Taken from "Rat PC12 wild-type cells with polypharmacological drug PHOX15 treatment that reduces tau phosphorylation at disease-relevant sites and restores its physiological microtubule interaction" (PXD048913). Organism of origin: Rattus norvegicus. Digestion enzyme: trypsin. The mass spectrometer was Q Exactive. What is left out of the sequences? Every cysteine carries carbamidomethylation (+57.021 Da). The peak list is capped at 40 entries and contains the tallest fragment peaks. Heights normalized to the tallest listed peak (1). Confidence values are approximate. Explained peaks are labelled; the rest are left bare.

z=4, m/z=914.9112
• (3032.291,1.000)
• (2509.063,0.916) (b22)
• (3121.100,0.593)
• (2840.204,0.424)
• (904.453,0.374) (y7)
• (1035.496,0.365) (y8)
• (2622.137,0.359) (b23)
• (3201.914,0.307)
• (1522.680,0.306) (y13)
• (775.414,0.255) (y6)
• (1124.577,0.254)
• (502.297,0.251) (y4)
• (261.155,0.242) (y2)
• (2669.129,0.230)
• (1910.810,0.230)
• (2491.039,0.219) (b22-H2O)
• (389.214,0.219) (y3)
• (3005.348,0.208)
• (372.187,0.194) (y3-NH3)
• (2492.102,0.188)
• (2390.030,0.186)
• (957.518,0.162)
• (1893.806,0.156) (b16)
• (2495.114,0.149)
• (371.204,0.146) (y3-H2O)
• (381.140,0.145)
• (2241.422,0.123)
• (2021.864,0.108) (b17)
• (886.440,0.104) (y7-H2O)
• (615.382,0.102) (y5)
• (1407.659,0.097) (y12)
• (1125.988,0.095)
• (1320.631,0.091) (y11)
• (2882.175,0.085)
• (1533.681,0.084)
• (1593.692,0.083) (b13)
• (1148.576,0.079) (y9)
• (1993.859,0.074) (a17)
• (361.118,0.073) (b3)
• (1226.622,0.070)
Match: ACEPIIHNFCHDVADNQIDSGDLMECLIQNK
Confidence in the match: near certain, 99%
PTMs: only the fixed ones
Molecular formula: C152H238N44O53S4
Monoisotopic mass: 3655.6164 Da
Error: -0.2 ppm
Matched intensity: 51%
Bonds covered: 15 of 30
Protein match: Golgi apparatus protein 1 (Glg1, Q62638)
Position in protein: 687-717
Species: Rattus norvegicus
Precursor neutral mass: 3655.616 Da
Residues whose order the peaks leave open: A1-E3, P4-V13, A14-N16, G21-D22, N30-K31